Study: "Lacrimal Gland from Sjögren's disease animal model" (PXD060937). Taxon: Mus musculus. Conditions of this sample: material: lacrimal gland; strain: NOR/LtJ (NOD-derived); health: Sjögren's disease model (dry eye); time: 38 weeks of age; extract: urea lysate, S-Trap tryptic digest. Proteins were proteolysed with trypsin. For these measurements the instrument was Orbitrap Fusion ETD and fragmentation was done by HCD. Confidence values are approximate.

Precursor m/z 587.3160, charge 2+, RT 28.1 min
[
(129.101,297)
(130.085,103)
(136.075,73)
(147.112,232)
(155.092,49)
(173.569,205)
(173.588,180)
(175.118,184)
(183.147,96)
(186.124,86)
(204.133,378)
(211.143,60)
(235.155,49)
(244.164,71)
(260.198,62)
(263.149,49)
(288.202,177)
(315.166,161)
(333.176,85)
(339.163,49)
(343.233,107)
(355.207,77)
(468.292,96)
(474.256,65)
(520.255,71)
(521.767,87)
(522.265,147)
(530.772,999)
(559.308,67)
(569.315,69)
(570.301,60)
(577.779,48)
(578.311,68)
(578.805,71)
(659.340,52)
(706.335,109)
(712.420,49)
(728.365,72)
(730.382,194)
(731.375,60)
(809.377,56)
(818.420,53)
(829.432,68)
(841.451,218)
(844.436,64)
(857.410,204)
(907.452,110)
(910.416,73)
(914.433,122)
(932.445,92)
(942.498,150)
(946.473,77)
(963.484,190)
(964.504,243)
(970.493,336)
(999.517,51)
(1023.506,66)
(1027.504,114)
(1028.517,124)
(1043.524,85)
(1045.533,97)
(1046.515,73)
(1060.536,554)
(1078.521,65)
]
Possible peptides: {"IPTRPFEEGK": "99%"}
PTMs: none; Molecular formula: C53H84N14O16; Error: -1.3 ppm; Share of listed intensity explained: 55%; Cleavages seen: 6 of 9; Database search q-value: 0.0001; Protein's organism: Mus musculus; Neutral mass: 1172.617 Da; Order taken from the database: T3-R4, P5-E7
What each peak is:
[
(129.101,297) [y1-H2O]
(130.085,103) [y1-NH3]
(136.075,73) [n/a]
(147.112,232) [y1]
(155.092,49) [n/a]
(173.569,205) [n/a]
(173.588,180) [n/a]
(175.118,184) [n/a]
(183.147,96) [a2]
(186.124,86) [y2-H2O]
(204.133,378) [y2]
(211.143,60) [b2]
(235.155,49) [n/a]
(244.164,71) [n/a]
(260.198,62) [n/a]
(263.149,49) [n/a]
(288.202,177) [n/a]
(315.166,161) [y3-H2O]
(333.176,85) [y3]
(339.163,49) [n/a]
(343.233,107) [n/a]
(355.207,77) [int PTR]
(468.292,96) [b4]
(474.256,65) [n/a]
(520.255,71) [n/a]
(521.767,87) [y9-H2O^2+]
(522.265,147) [n/a]
(530.772,999) [y9^2+]
(559.308,67) [n/a]
(569.315,69) [n/a]
(570.301,60) [n/a]
(577.779,48) [n/a]
(578.311,68) [parent-H2O^2+]
(578.805,71) [parent-NH3^2+]
(659.340,52) [n/a]
(706.335,109) [y6]
(712.420,49) [n/a]
(728.365,72) [int PTRPFE]
(730.382,194) [n/a]
(731.375,60) [n/a]
(809.377,56) [n/a]
(818.420,53) [n/a]
(829.432,68) [n/a]
(841.451,218) [b7]
(844.436,64) [n/a]
(857.410,204) [n/a]
(907.452,110) [n/a]
(910.416,73) [n/a]
(914.433,122) [n/a]
(932.445,92) [n/a]
(942.498,150) [a8]
(946.473,77) [n/a]
(963.484,190) [y8]
(964.504,243) [n/a]
(970.493,336) [b8]
(999.517,51) [a9]
(1023.506,66) [n/a]
(1027.504,114) [b9]
(1028.517,124) [n/a]
(1043.524,85) [n/a]
(1045.533,97) [n/a]
(1046.515,73) [n/a]
(1060.536,554) [y9]
(1078.521,65) [n/a]
]